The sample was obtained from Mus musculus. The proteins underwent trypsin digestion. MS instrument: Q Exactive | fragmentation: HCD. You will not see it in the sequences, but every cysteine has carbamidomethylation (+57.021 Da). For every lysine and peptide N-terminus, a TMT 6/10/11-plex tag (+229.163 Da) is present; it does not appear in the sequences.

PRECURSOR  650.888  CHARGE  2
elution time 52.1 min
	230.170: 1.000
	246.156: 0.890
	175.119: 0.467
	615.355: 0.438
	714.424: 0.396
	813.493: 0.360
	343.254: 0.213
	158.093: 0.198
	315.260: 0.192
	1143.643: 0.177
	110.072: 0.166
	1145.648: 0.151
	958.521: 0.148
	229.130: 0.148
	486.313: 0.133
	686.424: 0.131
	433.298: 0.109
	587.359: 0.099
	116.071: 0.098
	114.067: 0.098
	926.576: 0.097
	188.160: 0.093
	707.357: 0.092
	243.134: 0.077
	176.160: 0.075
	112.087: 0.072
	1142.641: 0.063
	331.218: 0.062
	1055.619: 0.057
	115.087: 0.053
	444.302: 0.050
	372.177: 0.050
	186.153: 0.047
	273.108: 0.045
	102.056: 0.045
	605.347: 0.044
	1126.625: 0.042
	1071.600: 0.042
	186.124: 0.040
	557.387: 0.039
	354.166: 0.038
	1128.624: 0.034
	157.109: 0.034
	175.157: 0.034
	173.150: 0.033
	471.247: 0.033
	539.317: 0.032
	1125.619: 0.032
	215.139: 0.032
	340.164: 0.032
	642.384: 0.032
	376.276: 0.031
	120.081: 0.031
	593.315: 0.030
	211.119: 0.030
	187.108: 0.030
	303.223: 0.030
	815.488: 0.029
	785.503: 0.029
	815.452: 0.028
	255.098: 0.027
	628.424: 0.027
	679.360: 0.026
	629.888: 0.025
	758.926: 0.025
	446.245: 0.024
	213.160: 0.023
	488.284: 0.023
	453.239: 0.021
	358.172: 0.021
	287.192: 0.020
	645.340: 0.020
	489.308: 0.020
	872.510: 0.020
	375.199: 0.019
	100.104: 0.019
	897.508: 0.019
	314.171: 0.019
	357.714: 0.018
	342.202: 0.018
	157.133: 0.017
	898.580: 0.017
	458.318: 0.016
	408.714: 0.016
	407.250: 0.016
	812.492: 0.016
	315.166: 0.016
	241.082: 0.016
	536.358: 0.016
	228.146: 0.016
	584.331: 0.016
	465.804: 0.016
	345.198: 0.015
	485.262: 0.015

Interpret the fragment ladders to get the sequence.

A neutral mass of 1299.761 Da follows from the precursor at m/z 650.888 with charge 2+.

With water plus a proton (19.018) as the starting point, the y ladder from the C-terminus reads:
y1 175.119: +156.101 = R
y2 246.156: +71.037 = A
y3 375.199: +129.043 = E
y4 488.284: +113.085 = L/I
y6 686.424: +198.140 = possibly V + V
y? 958.521: +272.097 = an unresolved gap
Remainder from the last y ion to MH+: 342.25 = L/I with the terminal +229.16

With a proton (1.007) as the starting point, the b ladder from the N-terminus reads:
b1 343.254: +342.247 = L/I with the terminal +229.16
b2 486.313: +143.059 = E(+14.02)
b3 615.355: +129.042 = E
b4 714.424: +99.069 = V
b5 813.493: +99.069 = V
b6 926.576: +113.083 = L/I
b7 1055.619: +129.043 = E
MH+ minus water minus the last b ion: 227.14 = a gap that could be A + R, or L/I + N, or Q + V

Spectrum assigned to IE[+14.0157]EVVLEAR (calc. 1299.760 Da). Note that the steps do not separate L from I.

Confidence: 0.90
Interpreted peaks: 175.119 (y1+), 246.156 (y2+), 375.199 (y3+), 488.284 (y4+), 686.424 (y6+), 958.521 (y8+), 343.254 (b1+), 486.313 (b2+), 615.355 (b3+), 714.424 (b4+), 813.493 (b5+), 926.576 (b6+), 1055.619 (b7+), 157.109 (y1-H2O+), 158.093 (y1-NH3+), 228.146 (y2-H2O+), 229.130 (y2-NH3+), 358.172 (y3-NH3+), 315.260 (a1+), 458.318 (a2+), 785.503 (a5+), 898.580 (a6+), 213.160 (internal-VL), 215.139 (internal-LE-CO), 243.134 (internal-LE), 255.098 (internal-E[+14.0157]E-H2O), 273.108 (internal-E[+14.0157]E), 314.171 (internal-LEA), 342.202 (internal-VLE), 354.166 (internal-E[+14.0157]EV-H2O), 372.177 (internal-E[+14.0157]EV), 471.247 (internal-E[+14.0157]EVV), 102.056 (imm(E)), 112.087 (imm(R-NH3)), 230.170 (tag ion)